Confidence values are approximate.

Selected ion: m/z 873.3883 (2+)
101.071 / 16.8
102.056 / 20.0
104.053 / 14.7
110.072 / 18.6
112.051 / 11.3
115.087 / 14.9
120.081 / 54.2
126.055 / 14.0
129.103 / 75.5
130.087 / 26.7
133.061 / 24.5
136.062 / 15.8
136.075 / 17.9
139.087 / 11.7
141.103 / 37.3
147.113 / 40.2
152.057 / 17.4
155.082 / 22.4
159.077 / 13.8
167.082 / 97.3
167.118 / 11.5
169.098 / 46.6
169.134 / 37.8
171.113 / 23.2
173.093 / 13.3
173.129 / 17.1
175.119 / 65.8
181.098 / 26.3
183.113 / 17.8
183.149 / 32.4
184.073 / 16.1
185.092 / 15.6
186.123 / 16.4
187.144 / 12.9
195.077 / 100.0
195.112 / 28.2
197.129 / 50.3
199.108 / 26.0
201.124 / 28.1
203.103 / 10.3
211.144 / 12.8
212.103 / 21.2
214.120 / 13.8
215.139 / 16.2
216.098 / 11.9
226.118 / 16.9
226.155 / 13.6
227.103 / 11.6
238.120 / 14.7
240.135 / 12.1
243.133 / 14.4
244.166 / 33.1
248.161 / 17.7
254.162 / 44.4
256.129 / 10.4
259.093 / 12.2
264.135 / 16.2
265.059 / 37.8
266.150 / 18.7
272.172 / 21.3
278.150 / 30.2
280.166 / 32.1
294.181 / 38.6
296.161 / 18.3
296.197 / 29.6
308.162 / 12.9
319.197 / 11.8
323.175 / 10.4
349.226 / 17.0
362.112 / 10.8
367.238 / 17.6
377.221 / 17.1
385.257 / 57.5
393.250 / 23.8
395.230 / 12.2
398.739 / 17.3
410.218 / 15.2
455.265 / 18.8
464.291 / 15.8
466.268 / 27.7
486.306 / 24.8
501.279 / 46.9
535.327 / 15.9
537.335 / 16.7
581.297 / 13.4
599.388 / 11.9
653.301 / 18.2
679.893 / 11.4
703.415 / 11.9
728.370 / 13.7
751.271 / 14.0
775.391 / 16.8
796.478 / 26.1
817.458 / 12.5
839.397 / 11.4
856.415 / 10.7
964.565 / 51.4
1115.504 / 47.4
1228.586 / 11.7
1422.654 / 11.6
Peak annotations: y(1) 147.113, y(2) 248.161, y(3) 319.197, y(4) 466.268, y(5) 581.297, y(6) 728.370, y(7) 856.415, y(10) 1115.504, y(11) 1228.586, y(1)-NH3 130.087, y(7)-NH3 839.397, b(2)-H2O 139.087, b(4)-H3PO4 323.175, a(2) 129.103, a(3) 226.155, Imm-Q 101.071, Imm-F 120.081
Match: GVPS[Phospho]PIGSDQFDFATK - 99%
Modifications: phosphorylation on S4; Elemental formula: C75H113N18O28P; Mass error: -5.1 ppm; Explained intensity: 18%; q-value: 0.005; From protein: Phospholipase D1 (NCU03955, Q7RZB3); Position in protein: 42-57; Neutral mass: 1744.762 Da; Cleavage: one end was not made by the enzyme; Residues the ladder does not order: G1-P5, G7-D9

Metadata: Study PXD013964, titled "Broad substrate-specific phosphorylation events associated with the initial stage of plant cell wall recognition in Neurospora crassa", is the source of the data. Species sampled: Neurospora crassa. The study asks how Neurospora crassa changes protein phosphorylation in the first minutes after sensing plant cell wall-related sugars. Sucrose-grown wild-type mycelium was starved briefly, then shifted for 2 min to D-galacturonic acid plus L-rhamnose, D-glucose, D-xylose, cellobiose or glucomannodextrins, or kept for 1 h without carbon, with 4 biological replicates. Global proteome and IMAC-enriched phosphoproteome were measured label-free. Experimental condition: strain: FGSC 2489; genotype: wild type; medium: Vogel's salts, pre-grown on 2% sucrose; treatment: glucomannodextrins; dose: 2 mM; time: 2 minute; extract: IMAC phosphopeptide enrichment. Protein digestion was performed with trypsin. The measurements were made on Q Exactive.